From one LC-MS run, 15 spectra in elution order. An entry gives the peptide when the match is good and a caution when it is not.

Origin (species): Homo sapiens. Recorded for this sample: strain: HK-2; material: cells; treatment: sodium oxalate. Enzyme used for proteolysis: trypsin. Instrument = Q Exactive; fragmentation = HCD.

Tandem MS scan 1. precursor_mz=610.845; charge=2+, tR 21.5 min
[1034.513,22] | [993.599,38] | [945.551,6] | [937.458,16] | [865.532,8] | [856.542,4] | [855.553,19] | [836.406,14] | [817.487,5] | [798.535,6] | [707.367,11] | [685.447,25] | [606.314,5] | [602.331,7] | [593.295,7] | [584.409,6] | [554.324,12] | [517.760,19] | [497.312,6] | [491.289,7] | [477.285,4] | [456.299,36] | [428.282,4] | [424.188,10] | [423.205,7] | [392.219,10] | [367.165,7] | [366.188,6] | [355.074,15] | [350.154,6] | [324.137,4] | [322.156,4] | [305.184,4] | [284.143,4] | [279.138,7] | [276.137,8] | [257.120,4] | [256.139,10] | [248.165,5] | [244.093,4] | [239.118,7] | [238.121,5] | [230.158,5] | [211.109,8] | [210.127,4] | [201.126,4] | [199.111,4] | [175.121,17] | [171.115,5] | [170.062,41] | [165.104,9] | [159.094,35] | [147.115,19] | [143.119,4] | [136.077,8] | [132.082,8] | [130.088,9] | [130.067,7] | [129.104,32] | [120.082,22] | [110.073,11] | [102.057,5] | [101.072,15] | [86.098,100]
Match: FQQAVQSALTK 0.40; something else 0.60
Fragment ions: 86.098 -> imm L/I, 129.104 -> y1-H2O, 120.082 -> imm F, 147.115 -> y1, 101.072 -> imm Q, 130.088 -> y1-NH3, 276.137 -> b2, 602.331 -> parent-NH3^2, 945.551 -> y9, 248.165 -> y2, 817.487 -> y8

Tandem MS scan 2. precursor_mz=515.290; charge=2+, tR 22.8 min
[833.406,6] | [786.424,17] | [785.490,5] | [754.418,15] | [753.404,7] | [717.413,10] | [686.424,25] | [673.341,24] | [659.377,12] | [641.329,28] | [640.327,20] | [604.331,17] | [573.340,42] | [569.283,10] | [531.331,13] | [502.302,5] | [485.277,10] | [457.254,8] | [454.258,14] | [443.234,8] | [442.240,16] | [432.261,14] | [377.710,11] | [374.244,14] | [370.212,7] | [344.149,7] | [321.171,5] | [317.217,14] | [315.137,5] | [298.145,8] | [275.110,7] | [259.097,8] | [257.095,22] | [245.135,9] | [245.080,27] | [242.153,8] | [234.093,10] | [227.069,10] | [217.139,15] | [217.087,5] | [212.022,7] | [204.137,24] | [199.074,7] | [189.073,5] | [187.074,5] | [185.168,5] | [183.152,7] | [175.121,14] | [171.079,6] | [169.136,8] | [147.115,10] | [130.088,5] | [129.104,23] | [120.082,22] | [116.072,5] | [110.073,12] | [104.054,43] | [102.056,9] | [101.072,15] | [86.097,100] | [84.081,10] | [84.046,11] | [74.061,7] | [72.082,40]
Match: EDVIAQGIGK 0.99
Protein match: Large ribosomal subunit protein P2 (RPLP2, P05387)
Cleavage: one end was not made by the enzyme
Fragment ions: 86.097 -> imm L/I, 573.340 -> y6, 72.082 -> imm V, 245.080 -> b2, 686.424 -> y7, 204.137 -> y2, 129.104 -> y1-H2O, 101.072 -> imm Q, 374.244 -> y4, 317.217 -> y3, 84.046 -> imm E-H2O, 147.115 -> y1, 84.081 -> imm K-NH3, 485.277 -> y5-NH3, 227.069 -> b2-H2O, 102.056 -> a1, 370.212 -> internal IAQG, 344.149 -> b3, 130.088 -> y1-NH3, 785.490 -> y8, 217.087 -> a2, 502.302 -> y5

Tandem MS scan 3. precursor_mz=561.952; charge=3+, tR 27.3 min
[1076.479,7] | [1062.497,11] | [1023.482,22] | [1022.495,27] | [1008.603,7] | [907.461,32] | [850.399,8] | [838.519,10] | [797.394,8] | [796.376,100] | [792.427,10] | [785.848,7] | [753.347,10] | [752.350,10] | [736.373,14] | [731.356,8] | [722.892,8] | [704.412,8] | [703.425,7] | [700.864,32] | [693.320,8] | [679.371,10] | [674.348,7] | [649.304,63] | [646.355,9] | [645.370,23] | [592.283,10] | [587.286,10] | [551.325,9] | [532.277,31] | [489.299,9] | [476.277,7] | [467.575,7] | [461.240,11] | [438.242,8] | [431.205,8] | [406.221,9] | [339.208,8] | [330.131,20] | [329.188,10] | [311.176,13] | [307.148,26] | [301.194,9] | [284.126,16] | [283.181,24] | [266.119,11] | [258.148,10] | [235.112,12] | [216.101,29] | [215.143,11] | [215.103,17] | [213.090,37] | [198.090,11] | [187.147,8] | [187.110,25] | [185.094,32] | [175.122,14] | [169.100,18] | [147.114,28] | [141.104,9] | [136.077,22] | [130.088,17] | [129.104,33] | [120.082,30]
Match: DPAPLQHQMDIYQK 0.99
Protein match: Transketolase (TKT, P29401)
Cleavage: one end was not made by the enzyme
Fragment ions: 213.090 -> b2, 129.104 -> y1-H2O, 185.094 -> a2, 700.864 -> y11^2, 147.114 -> y1, 136.077 -> imm Y, 130.088 -> y1-NH3, 284.126 -> b3, 736.373 -> y12^2, 266.119 -> b3-H2O, 258.148 -> y2-NH3, 587.286 -> y9-NH3^2, 551.325 -> y4, 438.242 -> y3, 797.394 -> y6, 339.208 -> internal PLQ, 467.575 -> y11^3

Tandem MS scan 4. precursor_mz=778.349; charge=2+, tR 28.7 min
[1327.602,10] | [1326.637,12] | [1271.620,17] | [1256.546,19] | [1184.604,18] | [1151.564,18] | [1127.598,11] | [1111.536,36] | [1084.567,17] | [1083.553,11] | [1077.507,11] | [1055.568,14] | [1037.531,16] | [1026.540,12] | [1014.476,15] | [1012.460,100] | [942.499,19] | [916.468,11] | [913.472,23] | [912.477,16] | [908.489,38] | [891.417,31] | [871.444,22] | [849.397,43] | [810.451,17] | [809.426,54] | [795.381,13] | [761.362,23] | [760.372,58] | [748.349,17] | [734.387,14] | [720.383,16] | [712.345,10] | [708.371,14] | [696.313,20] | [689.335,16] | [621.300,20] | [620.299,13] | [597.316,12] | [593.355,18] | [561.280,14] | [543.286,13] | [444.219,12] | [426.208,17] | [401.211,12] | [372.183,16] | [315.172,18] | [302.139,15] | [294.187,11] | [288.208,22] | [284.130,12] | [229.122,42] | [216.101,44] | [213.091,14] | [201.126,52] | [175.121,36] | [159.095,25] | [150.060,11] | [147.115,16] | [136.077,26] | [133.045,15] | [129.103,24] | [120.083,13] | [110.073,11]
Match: DEC(+57.02)NEVTDYAIAR 0.90
Protein match: DNA replication licensing factor MCM6 (MCM6, Q14566)
Cleavage: one end was not made by the enzyme
Fragment ions: 809.426 -> y7, 908.489 -> y8, 175.121 -> y1, 136.077 -> imm Y, 1151.564 -> y10, 593.355 -> y5, 1037.531 -> y9, 133.045 -> imm C(cam), 708.371 -> y6

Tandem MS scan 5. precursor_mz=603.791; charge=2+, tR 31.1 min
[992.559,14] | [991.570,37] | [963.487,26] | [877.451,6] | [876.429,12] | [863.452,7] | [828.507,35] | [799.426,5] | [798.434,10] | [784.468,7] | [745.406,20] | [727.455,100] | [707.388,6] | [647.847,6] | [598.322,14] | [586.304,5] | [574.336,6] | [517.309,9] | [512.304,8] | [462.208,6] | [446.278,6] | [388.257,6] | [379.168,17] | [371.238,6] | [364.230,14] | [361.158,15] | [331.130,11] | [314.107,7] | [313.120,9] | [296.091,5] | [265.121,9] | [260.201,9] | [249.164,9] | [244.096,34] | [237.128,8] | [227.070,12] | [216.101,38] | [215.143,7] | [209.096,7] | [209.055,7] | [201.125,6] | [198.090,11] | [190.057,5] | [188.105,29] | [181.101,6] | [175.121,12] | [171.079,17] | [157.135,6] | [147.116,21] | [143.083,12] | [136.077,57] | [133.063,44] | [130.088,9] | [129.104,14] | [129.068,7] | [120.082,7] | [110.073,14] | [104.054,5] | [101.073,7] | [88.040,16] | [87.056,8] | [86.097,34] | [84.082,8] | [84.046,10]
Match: DQSMGNWQIK 0.99
Protein match: Prelamin-A/C (LMNA, P02545)
Cleavage: one end was not made by the enzyme
Fragment ions: 216.101 -> a2, 244.096 -> b2, 86.097 -> imm L/I, 963.487 -> y8, 147.116 -> y1, 745.406 -> y6, 88.040 -> a1, 129.104 -> y1-H2O, 876.429 -> y7, 227.070 -> b2-NH3, 331.130 -> b3, 84.046 -> imm Q-NH3, 130.088 -> y1-NH3, 313.120 -> b3-H2O, 260.201 -> y2, 84.082 -> imm K-NH3, 87.056 -> imm N, 314.107 -> b3-NH3, 101.073 -> imm Q, 371.238 -> y3-NH3, 388.257 -> y3, 574.336 -> y4, 104.054 -> imm M

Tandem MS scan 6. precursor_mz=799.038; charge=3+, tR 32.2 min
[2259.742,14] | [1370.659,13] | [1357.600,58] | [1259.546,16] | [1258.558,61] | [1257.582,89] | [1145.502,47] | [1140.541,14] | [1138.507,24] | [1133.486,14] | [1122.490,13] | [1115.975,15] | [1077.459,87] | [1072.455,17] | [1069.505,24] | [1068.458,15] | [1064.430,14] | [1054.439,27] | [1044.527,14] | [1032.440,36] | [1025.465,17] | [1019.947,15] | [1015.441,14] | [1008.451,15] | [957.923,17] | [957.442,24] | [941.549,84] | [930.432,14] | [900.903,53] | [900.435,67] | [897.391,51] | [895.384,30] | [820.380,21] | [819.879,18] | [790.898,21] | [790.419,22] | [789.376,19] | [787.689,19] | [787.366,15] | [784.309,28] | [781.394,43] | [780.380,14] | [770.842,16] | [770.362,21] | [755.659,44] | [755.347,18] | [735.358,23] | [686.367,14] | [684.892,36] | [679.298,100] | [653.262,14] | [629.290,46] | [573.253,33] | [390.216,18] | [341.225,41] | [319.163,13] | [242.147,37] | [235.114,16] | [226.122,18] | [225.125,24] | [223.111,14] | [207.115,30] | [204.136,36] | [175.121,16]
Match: LQN(+0.98)GDLDHMIPQHC(+57.02)SSELDGK 0.98
Protein match: Metal cation symporter ZIP14 (SLC39A14, Q15043)
Fragment ions: 1077.459 -> y19^2, 629.290 -> y11^2, 242.147 -> b2, 204.136 -> y2, 1032.440 -> y9, 895.384 -> y8, 225.125 -> b2-NH3, 1138.507 -> b10, 735.358 -> y7, 820.380 -> y14^2 M+1, 819.879 -> y14^2, 1019.947 -> y18^2, 1068.458 -> y19-H2O^2, 1115.975 -> b20-H2O^2, 1370.659 -> y12, 319.163 -> y3

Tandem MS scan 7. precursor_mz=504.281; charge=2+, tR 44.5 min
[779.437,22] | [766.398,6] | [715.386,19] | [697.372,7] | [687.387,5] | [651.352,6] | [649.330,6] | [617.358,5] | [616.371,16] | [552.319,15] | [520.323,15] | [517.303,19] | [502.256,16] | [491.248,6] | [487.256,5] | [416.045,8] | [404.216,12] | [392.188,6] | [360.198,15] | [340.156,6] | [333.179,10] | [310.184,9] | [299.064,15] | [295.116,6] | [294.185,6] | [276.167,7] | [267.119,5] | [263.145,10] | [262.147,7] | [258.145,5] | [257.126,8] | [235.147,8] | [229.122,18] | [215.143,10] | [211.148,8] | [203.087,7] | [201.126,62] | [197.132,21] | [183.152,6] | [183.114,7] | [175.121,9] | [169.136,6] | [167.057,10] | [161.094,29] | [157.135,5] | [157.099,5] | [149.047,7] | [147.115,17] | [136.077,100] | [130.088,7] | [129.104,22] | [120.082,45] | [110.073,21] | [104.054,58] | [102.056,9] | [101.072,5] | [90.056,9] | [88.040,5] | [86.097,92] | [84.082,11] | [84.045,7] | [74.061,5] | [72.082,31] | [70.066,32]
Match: DLYVLAADK 0.90; IDYVLQEK 0.10
Different peptides fit this precursor.
Protein match: Isoleucine--tRNA ligase, mitochondrial (IARS2, Q9NSE4)
Cleavage: one end was not made by the enzyme
Fragment ions under the best match: 136.077 -> imm Y, 86.097 -> imm L/I, 201.126 -> a2, 72.082 -> imm V, 129.104 -> y1-H2O, 779.437 -> y7, 517.303 -> y5, 229.122 -> b2, 147.115 -> y1, 616.371 -> y6, 404.216 -> y4, 84.082 -> imm K-NH3, 333.179 -> y3, 130.088 -> y1-NH3, 491.248 -> b4, 392.188 -> b3, 88.040 -> a1

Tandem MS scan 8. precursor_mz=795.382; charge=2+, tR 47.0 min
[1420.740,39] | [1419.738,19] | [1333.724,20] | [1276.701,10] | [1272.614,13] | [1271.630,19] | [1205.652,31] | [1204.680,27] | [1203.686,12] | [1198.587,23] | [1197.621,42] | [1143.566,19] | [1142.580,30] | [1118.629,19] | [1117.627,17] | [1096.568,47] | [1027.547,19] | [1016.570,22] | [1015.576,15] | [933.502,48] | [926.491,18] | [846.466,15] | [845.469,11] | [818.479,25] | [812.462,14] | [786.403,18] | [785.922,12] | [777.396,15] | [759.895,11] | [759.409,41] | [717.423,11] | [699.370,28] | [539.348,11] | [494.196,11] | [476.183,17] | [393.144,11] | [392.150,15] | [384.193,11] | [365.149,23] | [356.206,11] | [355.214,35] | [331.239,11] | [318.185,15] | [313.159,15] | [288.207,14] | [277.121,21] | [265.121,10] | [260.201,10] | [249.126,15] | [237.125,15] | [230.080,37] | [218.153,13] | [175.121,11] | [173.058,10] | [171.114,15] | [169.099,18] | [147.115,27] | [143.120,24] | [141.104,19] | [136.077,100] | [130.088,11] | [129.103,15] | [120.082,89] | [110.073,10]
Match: DGGYTYDTSDLAAIK 0.99
Protein match: Arginine--tRNA ligase, cytoplasmic (RARS1, P54136)
Cleavage: one end was not made by the enzyme
Fragment ions: 136.077 -> imm Y, 933.502 -> y9, 1096.568 -> y10, 1197.621 -> y11, 230.080 -> b3, 147.115 -> y1, 818.479 -> y8, 365.149 -> a4, 476.183 -> b5-H2O, 129.103 -> y1-H2O, 393.144 -> b4, 331.239 -> y3, 494.196 -> b5, 717.423 -> y7, 130.088 -> y1-NH3, 173.058 -> b2, 260.201 -> y2

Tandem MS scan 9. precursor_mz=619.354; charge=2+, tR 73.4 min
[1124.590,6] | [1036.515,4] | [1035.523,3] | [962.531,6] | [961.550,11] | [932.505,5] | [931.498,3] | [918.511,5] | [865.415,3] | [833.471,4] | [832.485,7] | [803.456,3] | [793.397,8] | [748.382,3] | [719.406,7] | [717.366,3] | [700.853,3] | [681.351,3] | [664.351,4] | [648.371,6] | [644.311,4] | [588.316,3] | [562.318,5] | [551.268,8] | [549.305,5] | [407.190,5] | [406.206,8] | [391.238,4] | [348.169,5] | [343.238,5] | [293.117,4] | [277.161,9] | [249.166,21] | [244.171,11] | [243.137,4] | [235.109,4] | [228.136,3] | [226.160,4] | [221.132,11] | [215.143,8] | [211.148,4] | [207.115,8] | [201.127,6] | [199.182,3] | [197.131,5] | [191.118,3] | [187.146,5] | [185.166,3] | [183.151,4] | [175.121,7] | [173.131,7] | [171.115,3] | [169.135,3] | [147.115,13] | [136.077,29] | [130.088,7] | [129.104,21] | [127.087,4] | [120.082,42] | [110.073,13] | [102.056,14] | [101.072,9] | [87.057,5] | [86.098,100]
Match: IYELAVASFPK 0.99
Protein match: Cytochrome c oxidase subunit 7A2, mitochondrial (COX7A2, P14406)
Cleavage: one end was not made by the enzyme
Fragment ions: 86.098 -> imm L/I, 120.082 -> imm F, 136.077 -> imm Y, 129.104 -> y1-H2O, 102.056 -> imm E, 147.115 -> y1, 961.550 -> y9, 207.115 -> internal SF-CO, 719.406 -> y7, 130.088 -> y1-NH3, 832.485 -> y8, 1124.590 -> y10, 648.371 -> y6, 549.305 -> y5, 391.238 -> y3, 235.109 -> internal SF

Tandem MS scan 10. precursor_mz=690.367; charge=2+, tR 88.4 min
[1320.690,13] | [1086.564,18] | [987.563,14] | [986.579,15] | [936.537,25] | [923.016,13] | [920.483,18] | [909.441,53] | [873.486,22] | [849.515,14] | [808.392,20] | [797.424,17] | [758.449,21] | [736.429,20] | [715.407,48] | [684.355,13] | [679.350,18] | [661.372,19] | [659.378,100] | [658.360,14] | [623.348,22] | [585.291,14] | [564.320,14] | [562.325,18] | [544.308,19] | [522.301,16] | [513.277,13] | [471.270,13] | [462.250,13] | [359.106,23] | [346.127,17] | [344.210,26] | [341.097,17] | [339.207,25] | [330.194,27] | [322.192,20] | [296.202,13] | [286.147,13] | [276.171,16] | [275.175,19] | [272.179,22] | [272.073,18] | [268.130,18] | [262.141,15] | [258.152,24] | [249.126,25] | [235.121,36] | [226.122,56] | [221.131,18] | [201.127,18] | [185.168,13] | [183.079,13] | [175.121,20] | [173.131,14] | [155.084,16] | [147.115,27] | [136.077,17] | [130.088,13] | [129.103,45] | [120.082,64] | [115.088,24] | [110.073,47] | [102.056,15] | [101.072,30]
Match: EADQSLLTFIDK 0.95
Protein match: DNA-dependent protein kinase catalytic subunit (PRKDC, P78527)
Cleavage: one end was not made by the enzyme
Fragment ions: 120.082 -> imm F, 129.103 -> y1-H2O, 101.072 -> imm Q, 147.115 -> y1, 936.537 -> y8, 623.348 -> y5, 736.429 -> y6, 522.301 -> y4, 102.056 -> a1, 262.141 -> y2, 849.515 -> y7, 183.079 -> b2-H2O, 130.088 -> y1-NH3

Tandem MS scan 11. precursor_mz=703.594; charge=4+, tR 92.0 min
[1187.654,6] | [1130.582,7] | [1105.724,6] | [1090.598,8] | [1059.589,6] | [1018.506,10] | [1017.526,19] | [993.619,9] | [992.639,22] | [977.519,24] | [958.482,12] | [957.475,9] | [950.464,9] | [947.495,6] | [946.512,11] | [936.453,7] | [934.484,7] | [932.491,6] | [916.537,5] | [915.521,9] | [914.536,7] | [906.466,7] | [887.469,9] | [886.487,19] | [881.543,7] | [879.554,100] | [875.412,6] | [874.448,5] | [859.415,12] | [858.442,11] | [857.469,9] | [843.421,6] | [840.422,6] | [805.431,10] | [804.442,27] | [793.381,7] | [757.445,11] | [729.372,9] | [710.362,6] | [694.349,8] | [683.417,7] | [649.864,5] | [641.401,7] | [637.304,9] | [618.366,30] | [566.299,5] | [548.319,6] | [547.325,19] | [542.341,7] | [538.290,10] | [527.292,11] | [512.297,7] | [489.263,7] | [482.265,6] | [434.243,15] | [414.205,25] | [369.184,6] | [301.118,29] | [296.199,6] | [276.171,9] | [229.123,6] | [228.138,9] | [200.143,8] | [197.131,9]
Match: LHDSLYNEDC(+57.02)TFQQLGTYIHSIR via the M+1 peak 0.30; LHDSLYN(+0.98)EDC(+57.02)TFQQLGTYIHSIR 0.25; LHDSLYNEDC(+57.02)TFQ(+0.98)QLGTYIHSIR 0.05; something else 0.40
A deamidated peptide is hard to tell from a heavier isotope of the unmodified one.
Fragment ions under the best match: 946.512 -> y8, 512.297 -> y4, 1187.654 -> y10, 1059.589 -> y9, 566.299 -> b5

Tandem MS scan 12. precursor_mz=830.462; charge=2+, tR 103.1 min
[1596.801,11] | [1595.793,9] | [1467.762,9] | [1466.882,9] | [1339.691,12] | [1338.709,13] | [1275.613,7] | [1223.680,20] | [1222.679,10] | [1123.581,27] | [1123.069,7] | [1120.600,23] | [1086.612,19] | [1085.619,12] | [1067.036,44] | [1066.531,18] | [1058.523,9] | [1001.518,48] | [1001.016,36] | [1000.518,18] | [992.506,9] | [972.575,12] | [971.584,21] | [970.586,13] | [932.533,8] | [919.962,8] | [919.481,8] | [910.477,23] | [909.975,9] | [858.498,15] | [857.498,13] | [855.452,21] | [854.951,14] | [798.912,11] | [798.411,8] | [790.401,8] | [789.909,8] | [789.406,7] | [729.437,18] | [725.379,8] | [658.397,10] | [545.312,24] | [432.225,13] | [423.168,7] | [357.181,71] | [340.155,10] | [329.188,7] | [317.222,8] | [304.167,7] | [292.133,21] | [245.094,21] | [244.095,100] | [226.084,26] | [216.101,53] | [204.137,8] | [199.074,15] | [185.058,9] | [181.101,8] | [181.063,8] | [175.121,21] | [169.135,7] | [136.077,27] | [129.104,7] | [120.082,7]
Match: VGVGQVGMAC(+57.02)AISILGK 0.50; something else 0.50
Fragment ions: 1120.600 -> y11, 204.137 -> y2, 317.222 -> y3, 932.533 -> y9, 129.104 -> a2

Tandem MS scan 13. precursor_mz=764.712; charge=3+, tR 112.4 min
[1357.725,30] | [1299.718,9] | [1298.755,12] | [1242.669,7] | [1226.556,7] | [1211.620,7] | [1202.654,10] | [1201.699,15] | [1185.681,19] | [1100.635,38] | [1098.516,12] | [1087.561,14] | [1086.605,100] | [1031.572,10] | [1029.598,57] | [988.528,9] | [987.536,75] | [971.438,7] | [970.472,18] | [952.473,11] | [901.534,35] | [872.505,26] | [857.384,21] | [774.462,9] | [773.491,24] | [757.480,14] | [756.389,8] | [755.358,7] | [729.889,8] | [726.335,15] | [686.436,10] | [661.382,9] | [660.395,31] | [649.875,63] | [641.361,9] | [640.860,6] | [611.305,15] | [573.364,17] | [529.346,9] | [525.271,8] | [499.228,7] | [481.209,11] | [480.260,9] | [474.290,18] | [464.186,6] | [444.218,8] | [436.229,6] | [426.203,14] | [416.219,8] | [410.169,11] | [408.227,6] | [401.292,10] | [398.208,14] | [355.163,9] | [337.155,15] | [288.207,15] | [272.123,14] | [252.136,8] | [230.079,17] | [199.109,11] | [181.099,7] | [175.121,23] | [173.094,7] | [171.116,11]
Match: EPQVNQQQLQQLMDMGFTR via the M+1 peak 0.80; something else 0.20
Fragment ions: 175.121 -> y1, 857.384 -> y7, 337.155 -> b3-H2O, 611.305 -> y5, 726.335 -> y6, 1098.516 -> y9, 199.109 -> a2, 480.260 -> y4, 355.163 -> b3, 436.229 -> b4-H2O

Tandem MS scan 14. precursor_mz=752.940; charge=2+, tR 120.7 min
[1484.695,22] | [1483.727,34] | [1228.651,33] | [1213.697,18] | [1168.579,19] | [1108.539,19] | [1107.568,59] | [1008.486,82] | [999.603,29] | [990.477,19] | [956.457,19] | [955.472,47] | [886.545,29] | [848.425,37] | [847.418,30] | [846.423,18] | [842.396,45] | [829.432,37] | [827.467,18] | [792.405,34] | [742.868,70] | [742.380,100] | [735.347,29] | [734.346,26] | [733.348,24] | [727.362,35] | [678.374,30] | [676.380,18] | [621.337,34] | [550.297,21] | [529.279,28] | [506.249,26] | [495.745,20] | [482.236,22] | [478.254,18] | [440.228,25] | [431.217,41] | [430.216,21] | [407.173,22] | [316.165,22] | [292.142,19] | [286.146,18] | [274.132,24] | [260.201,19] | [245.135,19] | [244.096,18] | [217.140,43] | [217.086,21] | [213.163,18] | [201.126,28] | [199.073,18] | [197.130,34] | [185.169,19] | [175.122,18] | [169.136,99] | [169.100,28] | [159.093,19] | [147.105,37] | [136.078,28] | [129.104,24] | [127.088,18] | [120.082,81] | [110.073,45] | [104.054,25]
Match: GPHDVLATLLNNLK 0.50; something else 0.50
Fragment ions: 110.073 -> imm H, 1228.651 -> b12-NH3, 886.545 -> y8, 999.603 -> y9, 506.249 -> b5, 129.104 -> y1-H2O, 274.132 -> b3-H2O, 407.173 -> b4, 292.142 -> b3, 260.201 -> y2, 1213.697 -> y11, 127.088 -> a2

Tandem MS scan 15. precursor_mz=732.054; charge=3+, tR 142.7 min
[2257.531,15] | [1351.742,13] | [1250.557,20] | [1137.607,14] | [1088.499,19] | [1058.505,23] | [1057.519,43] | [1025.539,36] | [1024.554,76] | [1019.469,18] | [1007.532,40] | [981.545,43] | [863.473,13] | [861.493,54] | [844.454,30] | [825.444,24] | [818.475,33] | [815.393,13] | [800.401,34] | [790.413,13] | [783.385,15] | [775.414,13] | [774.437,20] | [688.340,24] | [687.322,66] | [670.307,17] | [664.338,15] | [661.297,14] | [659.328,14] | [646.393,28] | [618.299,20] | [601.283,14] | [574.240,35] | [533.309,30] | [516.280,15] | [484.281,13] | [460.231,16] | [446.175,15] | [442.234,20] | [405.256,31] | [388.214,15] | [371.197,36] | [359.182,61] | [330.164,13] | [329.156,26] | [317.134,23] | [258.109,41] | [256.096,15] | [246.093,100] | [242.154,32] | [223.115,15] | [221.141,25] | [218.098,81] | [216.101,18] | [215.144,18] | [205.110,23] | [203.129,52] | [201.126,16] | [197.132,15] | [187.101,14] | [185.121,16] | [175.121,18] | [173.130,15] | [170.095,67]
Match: NMAEQIIQEIYSQIQSK(+43.01)K 0.85; something else 0.15
Protein match: Transketolase (TKT, P29401)
Fragment ions: 246.093 -> b2, 218.098 -> a2, 1024.554 -> y8, 687.322 -> b6, 861.493 -> y7, 203.129 -> y3^2, 1057.519 -> b9, 258.109 -> internal EQ, 1007.532 -> y8-NH3, 371.197 -> internal EQI, 574.240 -> b5, 800.401 -> b7, 242.154 -> internal QI, 405.256 -> y3, 844.454 -> y7-NH3, 533.309 -> y4, 646.393 -> y5, 317.134 -> b3, 442.234 -> internal AEQI, 774.437 -> y6, 216.101 -> internal SQ, 670.307 -> b6-NH3, 446.175 -> b4, 516.280 -> y4-NH3, 388.214 -> y3-NH3, 783.385 -> b7-NH3, 659.328 -> a6, 1137.607 -> y9, 484.281 -> internal EQII